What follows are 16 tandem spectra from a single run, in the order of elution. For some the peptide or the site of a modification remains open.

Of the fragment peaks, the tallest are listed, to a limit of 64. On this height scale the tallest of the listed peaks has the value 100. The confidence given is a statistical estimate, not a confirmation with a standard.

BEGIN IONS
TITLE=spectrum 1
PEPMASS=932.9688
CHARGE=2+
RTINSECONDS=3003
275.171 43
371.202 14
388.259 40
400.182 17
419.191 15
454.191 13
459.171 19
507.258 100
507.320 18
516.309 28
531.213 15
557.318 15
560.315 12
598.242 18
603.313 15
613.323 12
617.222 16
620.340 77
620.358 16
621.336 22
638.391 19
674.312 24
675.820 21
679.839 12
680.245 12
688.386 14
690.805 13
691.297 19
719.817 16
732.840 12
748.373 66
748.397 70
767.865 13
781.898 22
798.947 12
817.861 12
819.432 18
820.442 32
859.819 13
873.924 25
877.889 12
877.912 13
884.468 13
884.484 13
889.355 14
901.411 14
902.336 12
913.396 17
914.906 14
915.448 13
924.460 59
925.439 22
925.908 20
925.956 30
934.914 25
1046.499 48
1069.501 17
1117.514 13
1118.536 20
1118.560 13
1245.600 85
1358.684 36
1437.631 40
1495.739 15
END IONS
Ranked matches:
* [+27.9949]-EIVHIQAGQC[+71.0371]GNQIGAK - 0.40
* [+27.9949]-EIVHLQAGQC[+71.0371]GNQIGAK - 0.40
Peak assignments (best match): 275.171 = y3+, 388.259 = y4+, 507.258 = b4+, 516.309 = y5+, 613.323 = y6-NH3+, 620.340 = b5+, 679.839 = y13++, 748.373 = y14++, 748.397 = b6+, 819.432 = b7+, 924.460 = p-NH3++, 1046.499 = y10+, 1245.600 = y12+, 1358.684 = y13+, 1495.739 = y14+

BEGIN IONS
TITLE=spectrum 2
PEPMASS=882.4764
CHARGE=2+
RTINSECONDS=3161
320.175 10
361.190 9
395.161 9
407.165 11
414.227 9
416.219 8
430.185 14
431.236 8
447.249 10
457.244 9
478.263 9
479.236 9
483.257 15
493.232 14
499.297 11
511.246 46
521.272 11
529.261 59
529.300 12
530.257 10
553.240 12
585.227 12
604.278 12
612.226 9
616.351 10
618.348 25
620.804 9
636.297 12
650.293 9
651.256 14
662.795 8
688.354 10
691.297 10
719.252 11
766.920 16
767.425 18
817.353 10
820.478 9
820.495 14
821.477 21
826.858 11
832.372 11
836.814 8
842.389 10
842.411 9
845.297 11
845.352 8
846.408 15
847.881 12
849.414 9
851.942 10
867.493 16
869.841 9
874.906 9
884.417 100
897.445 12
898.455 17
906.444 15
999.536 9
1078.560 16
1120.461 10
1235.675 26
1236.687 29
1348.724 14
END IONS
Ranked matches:
* SGSPTVPIKPPC[+71.0371]IPN[+0.9840]GK - 0.40
Peak assignments: 416.219 = y4+, 430.185 = b5+, 511.246 = b6-H2O+, 529.261 = b6+, 529.300 = y5+, 618.348 = y11++, 766.920 = y14++, 767.425 = y14++ M+1, 867.493 = b9+, 897.445 = y8+, 1235.675 = y11+, 1236.687 = y11+ M+1, 1348.724 = b13+

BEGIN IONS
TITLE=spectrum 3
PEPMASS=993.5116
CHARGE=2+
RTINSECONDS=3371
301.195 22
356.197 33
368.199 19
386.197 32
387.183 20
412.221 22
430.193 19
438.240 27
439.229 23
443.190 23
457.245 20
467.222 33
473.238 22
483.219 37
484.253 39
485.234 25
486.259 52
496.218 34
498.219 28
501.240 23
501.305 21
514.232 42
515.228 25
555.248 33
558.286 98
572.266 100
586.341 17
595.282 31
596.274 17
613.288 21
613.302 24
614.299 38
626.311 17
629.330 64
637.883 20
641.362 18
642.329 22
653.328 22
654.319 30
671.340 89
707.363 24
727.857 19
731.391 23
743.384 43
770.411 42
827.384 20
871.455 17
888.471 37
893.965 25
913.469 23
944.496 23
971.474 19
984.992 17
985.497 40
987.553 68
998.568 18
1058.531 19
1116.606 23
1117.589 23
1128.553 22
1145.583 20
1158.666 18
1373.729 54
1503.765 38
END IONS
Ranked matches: unidentified

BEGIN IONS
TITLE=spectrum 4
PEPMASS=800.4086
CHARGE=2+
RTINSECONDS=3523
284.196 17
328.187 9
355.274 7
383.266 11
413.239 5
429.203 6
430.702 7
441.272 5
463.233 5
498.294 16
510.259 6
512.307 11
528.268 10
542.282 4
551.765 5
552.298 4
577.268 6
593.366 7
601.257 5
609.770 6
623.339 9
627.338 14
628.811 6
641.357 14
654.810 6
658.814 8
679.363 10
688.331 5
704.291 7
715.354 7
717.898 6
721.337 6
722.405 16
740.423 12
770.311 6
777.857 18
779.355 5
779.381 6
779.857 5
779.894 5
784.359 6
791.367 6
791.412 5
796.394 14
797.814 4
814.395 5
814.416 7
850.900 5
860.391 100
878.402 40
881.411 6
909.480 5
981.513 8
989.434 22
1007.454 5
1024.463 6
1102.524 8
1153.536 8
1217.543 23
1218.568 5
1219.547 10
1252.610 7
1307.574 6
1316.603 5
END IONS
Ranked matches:
* AVLVDLEPGT[-18.0106]M[+15.9949]DSVR - 0.10
* AVLVDLEP[+15.9949]GTMD[-18.0106]SVR - 0.10
* AVLVDLEPGTM[+15.9949]DS[-18.0106]VR - 0.10
* AVLVDLEPGTM[+15.9949]D[-18.0106]SVR - 0.10
Peak assignments (best match): 284.196 = b3+, 328.187 = int. LVD, 355.274 = a4+, 383.266 = b4+, 430.702 = y8++, 441.272 = int. LVDL, 498.294 = b5+, 551.765 = y10++, 593.366 = b6-H2O+, 658.814 = y12++, 715.354 = y13++, 722.405 = b7-H2O+, 740.423 = b7+, 791.412 = p-H2O++, 796.394 = y8-CH4SO+, 860.391 = y8+, 989.434 = y9+, 1102.524 = y10+, 1217.543 = y11+, 1252.610 = y12-CH4SO+, 1316.603 = y12+

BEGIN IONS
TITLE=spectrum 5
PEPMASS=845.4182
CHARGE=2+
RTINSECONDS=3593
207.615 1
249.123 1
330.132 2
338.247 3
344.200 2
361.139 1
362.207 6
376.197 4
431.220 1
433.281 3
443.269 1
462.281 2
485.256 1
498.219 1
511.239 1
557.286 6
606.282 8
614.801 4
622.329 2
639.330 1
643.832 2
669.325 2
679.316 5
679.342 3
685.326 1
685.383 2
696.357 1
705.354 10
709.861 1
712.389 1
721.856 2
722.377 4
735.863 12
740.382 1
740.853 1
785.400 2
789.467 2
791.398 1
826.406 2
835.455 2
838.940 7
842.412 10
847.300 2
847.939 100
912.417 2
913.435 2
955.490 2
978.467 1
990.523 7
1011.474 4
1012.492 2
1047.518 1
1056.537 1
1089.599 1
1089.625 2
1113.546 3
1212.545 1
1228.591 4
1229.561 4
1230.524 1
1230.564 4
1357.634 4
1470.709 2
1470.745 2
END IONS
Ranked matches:
* TFLVW[+31.9898]VNEEDHLR - 0.40
Peak assignments: 249.123 = b2+, 344.200 = b3-H2O+, 362.207 = b3+, 443.269 = b4-H2O+, 606.282 = y9-H2O++, 669.325 = y5+, 679.342 = b5+, 912.417 = y7+, 1011.474 = y8+, 1229.561 = y9+, 1230.564 = y9+ M+1

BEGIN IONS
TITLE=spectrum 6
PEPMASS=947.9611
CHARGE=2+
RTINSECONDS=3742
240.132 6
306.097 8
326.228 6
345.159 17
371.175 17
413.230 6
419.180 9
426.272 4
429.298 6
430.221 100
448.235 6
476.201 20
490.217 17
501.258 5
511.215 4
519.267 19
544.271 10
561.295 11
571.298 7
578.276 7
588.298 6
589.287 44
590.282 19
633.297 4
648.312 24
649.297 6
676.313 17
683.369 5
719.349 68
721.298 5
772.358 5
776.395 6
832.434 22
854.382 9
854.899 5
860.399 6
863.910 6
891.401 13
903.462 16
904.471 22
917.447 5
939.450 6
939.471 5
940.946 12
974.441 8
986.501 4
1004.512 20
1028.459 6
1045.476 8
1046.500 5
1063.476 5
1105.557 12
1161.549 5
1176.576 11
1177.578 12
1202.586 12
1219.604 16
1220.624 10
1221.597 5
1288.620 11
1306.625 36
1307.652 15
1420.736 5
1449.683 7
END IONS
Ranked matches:
* AVC[+71.0371]MLSNTTAIAEAW[+15.9949]AR - 0.70
Peak assignments: 345.159 = b3+, 419.180 = int. C[+71.0371]ML, 430.221 = y3-H2O+, 448.235 = y3+, 476.201 = b4+, 501.258 = y4-H2O+, 519.267 = y4+, 544.271 = y10-H2O++, 589.287 = b5+, 648.312 = y5+, 676.313 = b6+, 719.349 = y6+, 772.358 = b7-H2O+, 832.434 = y7+, 854.382 = y15-NH3++, 891.401 = b8+, 903.462 = y8+, 939.450 = p-NH3++, 974.441 = b9-H2O+, 986.501 = y9-H2O+, 1004.512 = y9+, 1045.476 = b10-H2O+, 1063.476 = b10+, 1105.557 = y10+, 1176.576 = b11+, 1177.578 = b11+ M+1, 1202.586 = y11-NH3+, 1219.604 = y11+, 1288.620 = y12-H2O+, 1306.625 = y12+

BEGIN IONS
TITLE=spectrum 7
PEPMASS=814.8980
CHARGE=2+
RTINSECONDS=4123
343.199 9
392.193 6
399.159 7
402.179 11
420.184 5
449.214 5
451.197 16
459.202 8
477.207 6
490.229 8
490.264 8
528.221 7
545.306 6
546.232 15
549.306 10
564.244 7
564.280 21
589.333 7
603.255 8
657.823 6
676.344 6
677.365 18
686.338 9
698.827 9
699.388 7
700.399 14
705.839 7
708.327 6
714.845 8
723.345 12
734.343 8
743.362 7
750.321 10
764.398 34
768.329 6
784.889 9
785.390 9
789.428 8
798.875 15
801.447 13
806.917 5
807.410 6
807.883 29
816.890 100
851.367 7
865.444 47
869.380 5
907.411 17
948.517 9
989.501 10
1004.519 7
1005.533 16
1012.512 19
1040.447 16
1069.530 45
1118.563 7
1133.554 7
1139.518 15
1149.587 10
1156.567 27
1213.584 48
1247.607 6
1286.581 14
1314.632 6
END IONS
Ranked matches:
* TIQFVDW[+15.9949]C[+71.0371]PTGFK - 0.40
Peak assignments: 343.199 = b3+, 490.264 = b4+, 549.306 = y5+, 589.333 = b5+, 698.827 = y11-H2O++, 723.345 = y6+, 907.411 = y7-H2O+, 1040.447 = y8+, 1139.518 = y9+, 1286.581 = y10+

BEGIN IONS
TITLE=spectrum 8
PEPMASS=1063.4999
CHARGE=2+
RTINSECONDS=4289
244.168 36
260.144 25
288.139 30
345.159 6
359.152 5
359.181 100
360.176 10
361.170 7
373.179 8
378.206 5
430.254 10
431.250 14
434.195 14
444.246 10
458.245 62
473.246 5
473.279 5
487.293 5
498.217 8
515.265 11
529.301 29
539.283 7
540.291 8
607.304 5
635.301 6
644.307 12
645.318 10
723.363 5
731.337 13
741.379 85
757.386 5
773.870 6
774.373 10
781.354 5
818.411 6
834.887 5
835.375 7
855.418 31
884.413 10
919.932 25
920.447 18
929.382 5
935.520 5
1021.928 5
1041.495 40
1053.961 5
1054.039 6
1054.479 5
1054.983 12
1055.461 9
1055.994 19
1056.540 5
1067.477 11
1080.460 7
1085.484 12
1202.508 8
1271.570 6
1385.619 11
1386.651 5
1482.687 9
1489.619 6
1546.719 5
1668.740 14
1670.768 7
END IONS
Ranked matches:
* C[+71.0371]IAVGESDGS[-18.0106]IWNPDGIDPK - 0.40
* C[+71.0371]IAVGESD[-18.0106]GSIWNPDGIDPK - 0.35
* C[+71.0371]IAVGES[-18.0106]DGSIWNPDGIDPK - 0.10
Peak assignments (best match): 244.168 = y2+, 260.144 = a2+, 288.139 = b2+, 359.181 = b3+, 458.245 = b4+, 498.217 = int. PDGID, 515.265 = b5+, 529.301 = y5+, 644.307 = b6+, 723.363 = y7-H2O+, 731.337 = b7+, 741.379 = y7+, 834.887 = y16++, 855.418 = y8+, 884.413 = y17++, 919.932 = y18++, 1041.495 = y9+, 1054.479 = p-H2O++, 1054.983 = p-NH3++, 1067.477 = b11-H2O+, 1085.484 = b11+, 1271.570 = b12+, 1385.619 = b13+, 1482.687 = b14+, 1668.740 = y16+

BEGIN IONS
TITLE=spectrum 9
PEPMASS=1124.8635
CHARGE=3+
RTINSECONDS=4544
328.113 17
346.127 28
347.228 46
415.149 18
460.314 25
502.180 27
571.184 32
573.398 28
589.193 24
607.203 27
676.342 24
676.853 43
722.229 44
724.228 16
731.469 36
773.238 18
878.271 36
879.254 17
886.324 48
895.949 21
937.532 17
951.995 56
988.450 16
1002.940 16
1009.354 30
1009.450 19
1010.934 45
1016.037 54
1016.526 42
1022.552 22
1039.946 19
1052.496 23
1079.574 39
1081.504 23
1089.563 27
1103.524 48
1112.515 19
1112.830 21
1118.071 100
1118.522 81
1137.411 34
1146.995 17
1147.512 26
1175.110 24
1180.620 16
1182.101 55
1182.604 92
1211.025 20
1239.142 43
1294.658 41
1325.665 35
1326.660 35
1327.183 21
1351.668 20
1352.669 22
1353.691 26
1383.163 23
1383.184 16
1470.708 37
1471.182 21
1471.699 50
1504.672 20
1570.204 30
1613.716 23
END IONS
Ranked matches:
* ESESC[+71.0371]DC[+71.0371]LQGFQLTHSLGGGTGSGM[+15.9949]GTLLISK with an M+1 precursor - 0.90
Chemical formula: C139H227N39O52S3
Peak assignments: 328.113 = b3-H2O+, 346.127 = b3+, 347.228 = y3+, 415.149 = b4-H2O+, 460.314 = y4+, 573.398 = y5+, 589.193 = b5-H2O+, 607.203 = b5+, 676.342 = y15++, 722.229 = b6+, 731.469 = y7+, 878.271 = b7-H2O+, 951.995 = y20++, 1009.354 = b8+, 1010.934 = b17++, 1016.037 = y21++, 1022.552 = y10+, 1052.496 = y30+++, 1079.574 = y11+, 1081.504 = y31+++, 1089.563 = y22++, 1118.071 = y23++, 1118.522 = p-H2O+++, 1137.411 = b9+, 1146.995 = b21++, 1180.620 = y12+, 1182.101 = y24++, 1182.604 = y24++ M+1, 1294.658 = y14+, 1325.665 = y26++, 1351.668 = y15+, 1352.669 = y15+ M+1, 1383.184 = y27++, 1504.672 = b29-NH3++

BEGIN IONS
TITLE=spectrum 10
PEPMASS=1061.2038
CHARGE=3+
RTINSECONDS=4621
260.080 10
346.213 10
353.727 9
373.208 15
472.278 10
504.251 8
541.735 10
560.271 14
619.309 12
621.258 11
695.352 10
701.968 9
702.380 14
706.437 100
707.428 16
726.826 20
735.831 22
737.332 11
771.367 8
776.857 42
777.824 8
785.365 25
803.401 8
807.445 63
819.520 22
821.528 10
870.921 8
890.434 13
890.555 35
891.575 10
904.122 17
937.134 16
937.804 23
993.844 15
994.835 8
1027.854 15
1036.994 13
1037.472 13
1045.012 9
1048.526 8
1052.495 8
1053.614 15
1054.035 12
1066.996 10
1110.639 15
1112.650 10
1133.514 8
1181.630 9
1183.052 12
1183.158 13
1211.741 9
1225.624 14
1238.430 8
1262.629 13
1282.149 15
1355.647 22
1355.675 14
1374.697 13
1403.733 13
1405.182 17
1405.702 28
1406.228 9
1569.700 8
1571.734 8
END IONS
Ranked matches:
* TTGIVM[+15.9949]DSGDGVT[-18.0106]HTVPIYEGYALPHAILR - 0.10
* TTGIVM[+15.9949]DSGDGVTHT[-18.0106]VPIYEGYALPHAILR - 0.10
* TTGIVM[+15.9949]DS[-18.0106]GDGVTHTVPIYEGYALPHAILR - 0.05
* TTGIVM[+15.9949]D[-18.0106]SGDGVTHTVPIYEGYALPHAILR - 0.05
Peak assignments (best match): 353.727 = y6++, 373.208 = b4+, 472.278 = b5+, 560.271 = int. PIYEG, 619.309 = b6+, 706.437 = y6+, 726.826 = b15-H2O++, 735.831 = b15++, 785.365 = b16++, 819.520 = y7+, 890.434 = b18++, 890.555 = y8+, 993.844 = y28+++, 1053.614 = y9+, 1110.639 = y10+, 1282.149 = y24++, 1355.647 = b26++, 1355.675 = y25++, 1405.182 = y26++, 1569.700 = b16+

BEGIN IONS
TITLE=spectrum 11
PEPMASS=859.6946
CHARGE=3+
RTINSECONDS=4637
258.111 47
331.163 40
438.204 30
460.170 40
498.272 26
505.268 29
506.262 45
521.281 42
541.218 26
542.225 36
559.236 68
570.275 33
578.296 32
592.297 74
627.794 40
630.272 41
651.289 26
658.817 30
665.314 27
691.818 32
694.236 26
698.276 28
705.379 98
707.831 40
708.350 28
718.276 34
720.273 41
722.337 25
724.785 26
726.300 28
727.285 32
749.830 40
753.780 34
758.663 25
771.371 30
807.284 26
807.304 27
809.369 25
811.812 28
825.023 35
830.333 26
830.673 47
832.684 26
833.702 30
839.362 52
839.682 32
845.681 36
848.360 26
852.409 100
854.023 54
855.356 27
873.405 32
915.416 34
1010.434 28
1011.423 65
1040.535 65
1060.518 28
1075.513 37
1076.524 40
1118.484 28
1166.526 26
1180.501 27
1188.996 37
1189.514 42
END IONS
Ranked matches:
* AEGSDVANAVLDGADC[+71.0371]IM[+15.9949]LSGETAK plus an iron(III) ion in place of three protons (+52.911 Da), site not determined - 0.90
Taxon: Homo sapiens
Peak assignments: 258.111 = b3+, 460.170 = b5+, 505.268 = y5+, 541.218 = b6-H2O+, 559.236 = b6+, 570.275 = y10++, 592.297 = y6+, 627.794 = y11++, 630.272 = b7+, 691.818 = y13++, 705.379 = y7+, 726.300 = b8-H2O+, 727.285 = b8-NH3+, 852.409 = y8+, 854.023 = p-NH3+++, 1180.501 = y23-NH3++, 1188.996 = y23++

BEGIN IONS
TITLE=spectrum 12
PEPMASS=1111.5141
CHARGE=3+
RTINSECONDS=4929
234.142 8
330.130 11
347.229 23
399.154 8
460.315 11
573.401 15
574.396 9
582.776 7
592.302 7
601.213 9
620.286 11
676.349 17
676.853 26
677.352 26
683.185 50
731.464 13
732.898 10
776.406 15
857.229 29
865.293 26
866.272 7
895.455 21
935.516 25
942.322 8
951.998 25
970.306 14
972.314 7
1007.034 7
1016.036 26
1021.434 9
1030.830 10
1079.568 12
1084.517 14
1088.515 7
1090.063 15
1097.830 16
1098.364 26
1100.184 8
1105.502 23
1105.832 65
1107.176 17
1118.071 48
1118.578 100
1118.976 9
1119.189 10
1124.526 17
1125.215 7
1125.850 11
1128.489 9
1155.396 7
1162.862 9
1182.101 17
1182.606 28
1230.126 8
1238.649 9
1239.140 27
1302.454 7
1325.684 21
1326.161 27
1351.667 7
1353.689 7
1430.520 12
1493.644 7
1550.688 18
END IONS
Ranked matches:
* EAESC[+47.9847]DC[+71.0371]LQGFQLTHSLGGGTGSGM[+15.9949]GTLLISK - 0.45
* EAESC[+47.9847]DC[+71.0371]LQGFQLTHSLGGGTGSGM[+15.9949]GTLLLSK - 0.45
Peak assignments (best match): 234.142 = y2+, 330.130 = b3+, 347.229 = y3+, 399.154 = b4-H2O+, 460.315 = y4+, 573.401 = y5+, 676.349 = y15++, 676.853 = y15++ M+1, 677.352 = y15++ M+2, 683.185 = b6+, 731.464 = y7+, 732.898 = y16++, 776.406 = y17++, 857.229 = b7+, 895.455 = y19++, 935.516 = y9+, 942.322 = a8+, 951.998 = y20++, 970.306 = b8+, 1007.034 = y21-H2O++, 1016.036 = y21++, 1079.568 = y11+, 1098.364 = b9+, 1105.502 = p-H2O+++, 1105.832 = p-NH3+++, 1118.071 = y23++, 1118.578 = y23++ M+1, 1118.976 = b21-NH3++, 1155.396 = b10+, 1182.101 = y24++, 1182.606 = y24++ M+1, 1230.126 = y25-NH3++, 1238.649 = y25++, 1302.454 = b11+, 1325.684 = y26++, 1351.667 = y15+, 1430.520 = b12+, 1493.644 = b29++

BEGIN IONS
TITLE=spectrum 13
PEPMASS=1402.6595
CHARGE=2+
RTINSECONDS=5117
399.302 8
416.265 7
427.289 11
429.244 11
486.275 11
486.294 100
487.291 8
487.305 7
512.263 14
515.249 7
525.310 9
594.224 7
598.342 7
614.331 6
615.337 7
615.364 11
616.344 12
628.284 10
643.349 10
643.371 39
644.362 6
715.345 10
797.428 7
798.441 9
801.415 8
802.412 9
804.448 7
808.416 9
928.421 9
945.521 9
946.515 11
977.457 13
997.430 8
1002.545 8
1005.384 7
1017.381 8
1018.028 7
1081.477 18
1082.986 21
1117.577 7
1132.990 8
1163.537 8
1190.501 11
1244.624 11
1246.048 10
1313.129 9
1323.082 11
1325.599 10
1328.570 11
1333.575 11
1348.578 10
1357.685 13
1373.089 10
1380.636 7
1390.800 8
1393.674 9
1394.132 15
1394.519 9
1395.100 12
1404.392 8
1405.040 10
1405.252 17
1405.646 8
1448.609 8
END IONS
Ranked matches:
* LTVIDTPGFGDQINN[+0.9840]ENC[+71.0371]WEPIEK - 0.45
* LTVIDTPGFGDQINNEN[+0.9840]C[+71.0371]WEPIEK - 0.40
Taxon: Homo sapiens
Peak assignments (best match): 427.289 = b4+, 486.294 = y4+, 615.337 = y5+, 643.371 = b6+, 797.428 = b8+, 801.415 = y6+, 802.412 = y6+ M+1, 1081.477 = y18++, 1244.624 = b12+, 1246.048 = y21++, 1333.575 = y10+, 1357.685 = b13+, 1393.674 = p-H2O++, 1394.132 = p-NH3++

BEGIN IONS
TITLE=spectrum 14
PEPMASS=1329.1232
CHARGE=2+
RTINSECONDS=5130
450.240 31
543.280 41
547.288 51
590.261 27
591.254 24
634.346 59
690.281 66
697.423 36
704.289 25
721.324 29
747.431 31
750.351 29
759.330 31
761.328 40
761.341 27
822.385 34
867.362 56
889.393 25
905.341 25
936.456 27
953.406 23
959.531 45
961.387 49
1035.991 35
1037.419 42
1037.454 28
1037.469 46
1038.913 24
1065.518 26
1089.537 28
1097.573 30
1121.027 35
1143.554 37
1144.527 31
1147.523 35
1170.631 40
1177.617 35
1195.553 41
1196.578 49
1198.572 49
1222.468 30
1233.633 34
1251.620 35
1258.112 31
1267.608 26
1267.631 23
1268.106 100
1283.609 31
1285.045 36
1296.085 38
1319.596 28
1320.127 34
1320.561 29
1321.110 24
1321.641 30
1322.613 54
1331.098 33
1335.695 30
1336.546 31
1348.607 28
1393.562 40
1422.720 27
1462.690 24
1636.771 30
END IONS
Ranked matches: unassigned

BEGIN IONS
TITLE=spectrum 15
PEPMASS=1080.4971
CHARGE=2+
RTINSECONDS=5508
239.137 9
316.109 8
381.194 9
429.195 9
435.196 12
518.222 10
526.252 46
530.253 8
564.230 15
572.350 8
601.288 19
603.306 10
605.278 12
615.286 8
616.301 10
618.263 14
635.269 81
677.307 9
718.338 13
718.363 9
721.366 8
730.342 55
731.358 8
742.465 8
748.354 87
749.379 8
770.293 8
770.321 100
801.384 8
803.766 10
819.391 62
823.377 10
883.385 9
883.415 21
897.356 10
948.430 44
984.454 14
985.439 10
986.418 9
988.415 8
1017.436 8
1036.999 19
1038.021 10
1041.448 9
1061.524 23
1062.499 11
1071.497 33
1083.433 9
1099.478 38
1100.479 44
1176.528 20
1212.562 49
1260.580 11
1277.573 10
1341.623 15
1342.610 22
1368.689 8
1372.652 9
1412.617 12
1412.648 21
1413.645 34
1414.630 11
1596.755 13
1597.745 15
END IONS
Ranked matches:
* TAFDEAIAELDTLS[+27.9949]EESYK - 0.85
Chemical formula: C94H142N20O38 | Taxon: Homo sapiens
Peak assignments: 526.252 = y4+, 564.230 = b5+, 635.269 = b6+, 730.342 = b7-H2O+, 748.354 = b7+, 770.321 = y6+, 801.384 = b8-H2O+, 819.391 = b8+, 883.415 = y7+, 948.430 = b9+, 984.454 = y8+, 985.439 = y17-H2O++, 1061.524 = b10+, 1071.497 = p-H2O++, 1099.478 = y9+, 1100.479 = y9+ M+1, 1176.528 = b11+, 1212.562 = y10+, 1341.623 = y11+, 1372.652 = b13-H2O+, 1412.648 = y12+, 1413.645 = y12+ M+1, 1596.755 = y14+

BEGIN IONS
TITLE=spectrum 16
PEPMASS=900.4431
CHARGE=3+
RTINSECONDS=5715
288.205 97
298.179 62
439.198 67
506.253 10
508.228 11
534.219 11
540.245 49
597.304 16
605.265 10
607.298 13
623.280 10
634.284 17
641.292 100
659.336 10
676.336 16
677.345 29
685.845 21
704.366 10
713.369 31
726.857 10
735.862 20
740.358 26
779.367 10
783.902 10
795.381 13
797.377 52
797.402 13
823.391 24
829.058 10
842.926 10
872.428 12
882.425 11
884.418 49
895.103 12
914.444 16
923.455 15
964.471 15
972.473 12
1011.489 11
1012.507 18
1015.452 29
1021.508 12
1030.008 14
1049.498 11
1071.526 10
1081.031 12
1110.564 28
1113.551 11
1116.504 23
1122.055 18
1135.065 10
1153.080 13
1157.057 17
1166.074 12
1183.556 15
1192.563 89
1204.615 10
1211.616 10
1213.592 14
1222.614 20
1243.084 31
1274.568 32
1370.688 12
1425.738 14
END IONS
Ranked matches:
* LTTPTYGDLNHLVSATMSGVTTC[+47.9847]LR - 0.85
Chemical formula: C113H187N31O41S2
Peak assignments: 288.205 = y2+, 298.179 = b3-H2O+, 439.198 = y3+, 508.228 = y9++, 534.219 = int. PTYGD, 540.245 = y4+, 607.298 = b11++, 623.280 = y5-H2O+, 641.292 = y5+, 659.336 = b6-H2O+, 677.345 = b6+, 704.366 = b13-H2O++, 713.369 = b13++, 740.358 = y6+, 779.367 = y7-H2O+, 783.902 = b15-NH3++, 795.381 = y22+++, 797.377 = y7+, 829.058 = y23+++, 842.926 = b16++, 884.418 = y8+, 1015.452 = y9+, 1021.508 = b20-NH3++, 1030.008 = b20++, 1071.526 = b21-H2O++, 1116.504 = y10+, 1122.055 = b22-H2O++, 1183.556 = y22-H2O++, 1192.563 = y22++, 1213.592 = b11+, 1243.084 = y23++, 1274.568 = y12+, 1425.738 = b13+

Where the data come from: organism=Homo sapiens. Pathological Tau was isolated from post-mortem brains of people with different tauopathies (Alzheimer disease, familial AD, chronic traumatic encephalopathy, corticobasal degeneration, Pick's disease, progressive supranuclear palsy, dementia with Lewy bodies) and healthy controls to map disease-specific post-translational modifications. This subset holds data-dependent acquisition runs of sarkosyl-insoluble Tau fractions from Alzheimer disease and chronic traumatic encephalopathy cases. Sample details: material: cerebral cortex; clinical group: chronic traumatic encephalopathy; extract: sarkosyl-insoluble fraction. Digest: trypsin. The instrument in this experiment was timsTOF Pro.